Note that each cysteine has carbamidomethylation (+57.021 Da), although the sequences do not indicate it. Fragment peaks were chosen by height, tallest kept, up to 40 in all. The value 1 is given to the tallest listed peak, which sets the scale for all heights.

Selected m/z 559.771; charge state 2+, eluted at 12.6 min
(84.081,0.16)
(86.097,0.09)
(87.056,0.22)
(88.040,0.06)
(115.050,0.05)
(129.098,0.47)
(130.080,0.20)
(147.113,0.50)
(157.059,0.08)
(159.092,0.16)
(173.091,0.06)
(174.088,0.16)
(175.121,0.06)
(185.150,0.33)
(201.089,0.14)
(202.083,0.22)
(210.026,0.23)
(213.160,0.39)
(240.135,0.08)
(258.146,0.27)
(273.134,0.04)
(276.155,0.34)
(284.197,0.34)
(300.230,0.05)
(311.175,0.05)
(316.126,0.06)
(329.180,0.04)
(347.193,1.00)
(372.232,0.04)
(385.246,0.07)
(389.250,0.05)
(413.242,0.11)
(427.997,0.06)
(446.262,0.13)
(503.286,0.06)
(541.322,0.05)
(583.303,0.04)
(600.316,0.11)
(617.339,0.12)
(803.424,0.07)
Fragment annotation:
- y1, 147.11
- a1, 87.06
- b2, 202.08
- imm K-NH3, 84.08
- imm W, 159.09
- a2, 174.09
- y5, 617.34
- y5-NH3, 600.32
- y6, 803.42
- y4, 503.29
- b3, 316.13
- y3, 389.25
Top hit: NSNWNNNKK (prob. 99%)
PTMs: none
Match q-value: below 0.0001
Protein match: Translation initiation factor IF-2 (infB, Q04LW0)

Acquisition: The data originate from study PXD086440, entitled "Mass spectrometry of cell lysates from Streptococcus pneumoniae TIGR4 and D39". The study covers Streptococcus pneumoniae TIGR4 and Streptococcus pneumoniae D39. The sample: strain: TIGR4; genotype: wild type; material: cell lysate; extract: size-exclusion fractions 4-5, >10 kDa, SDS-PAGE band. Digestion: trypsin. Analysis was carried out on Q Exactive HF.